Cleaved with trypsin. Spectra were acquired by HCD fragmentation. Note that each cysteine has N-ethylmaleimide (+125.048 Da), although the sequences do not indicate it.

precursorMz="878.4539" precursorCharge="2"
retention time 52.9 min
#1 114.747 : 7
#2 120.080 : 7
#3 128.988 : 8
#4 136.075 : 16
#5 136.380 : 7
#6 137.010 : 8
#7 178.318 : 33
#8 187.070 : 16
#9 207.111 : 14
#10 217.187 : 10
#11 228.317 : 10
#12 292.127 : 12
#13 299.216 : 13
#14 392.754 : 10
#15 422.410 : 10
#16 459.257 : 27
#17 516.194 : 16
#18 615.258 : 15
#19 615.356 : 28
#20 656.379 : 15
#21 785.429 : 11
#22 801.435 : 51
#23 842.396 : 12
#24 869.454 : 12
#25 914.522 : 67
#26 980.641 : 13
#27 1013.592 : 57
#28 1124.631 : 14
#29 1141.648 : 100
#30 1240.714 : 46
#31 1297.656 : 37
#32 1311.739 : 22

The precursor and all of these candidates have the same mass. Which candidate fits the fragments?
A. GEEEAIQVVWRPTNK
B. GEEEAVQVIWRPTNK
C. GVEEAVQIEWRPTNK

B
The b and y ion matches total 10 for A, 15 for B and 4 for C.

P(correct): 0.99
Annotated peaks:
459.26  y4+
615.36  y5+
801.44  y6+
914.52  y7+
1013.59  y8+
1141.65  y9+
1240.71  y10+
1311.74  y11+
656.38  y11++
785.43  y13++
187.07  b2+
516.19  b5+
615.26  b6+
842.40  b8+
1297.66  b11+
1124.63  y9-NH3+
869.45  prec-H2O++